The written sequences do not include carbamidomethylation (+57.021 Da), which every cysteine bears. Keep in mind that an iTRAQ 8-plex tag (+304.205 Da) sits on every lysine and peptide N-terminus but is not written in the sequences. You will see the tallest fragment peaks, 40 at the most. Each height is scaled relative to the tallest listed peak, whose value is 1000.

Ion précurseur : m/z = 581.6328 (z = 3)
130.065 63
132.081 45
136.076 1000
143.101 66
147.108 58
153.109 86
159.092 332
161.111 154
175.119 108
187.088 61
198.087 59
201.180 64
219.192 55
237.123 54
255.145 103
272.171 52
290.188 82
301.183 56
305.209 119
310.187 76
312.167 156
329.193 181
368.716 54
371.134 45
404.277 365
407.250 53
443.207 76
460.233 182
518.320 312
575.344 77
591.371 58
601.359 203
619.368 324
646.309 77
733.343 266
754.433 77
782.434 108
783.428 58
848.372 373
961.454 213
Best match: VNTYIDSWMGPR
Confidence: 99%
Explained intensity: 77% | Species: Ctenopharyngodon idella | Order taken from the database: none
Peak labels: 136.076 imm. Y, 159.092 imm. W, 175.119 y1, 255.145 y2-NH3, 272.171 y2, 312.167 y3-NH3, 329.193 y3, 404.277 b1, 443.207 y4-NH3, 460.233 y4, 518.320 b2, 591.371 a3, 601.359 b3-H2O, 619.368 b3, 646.309 y5, 733.343 y6, 754.433 a4, 782.434 b4, 848.372 y7, 961.454 y8

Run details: Protease used: trypsin. The data come from Q Exactive.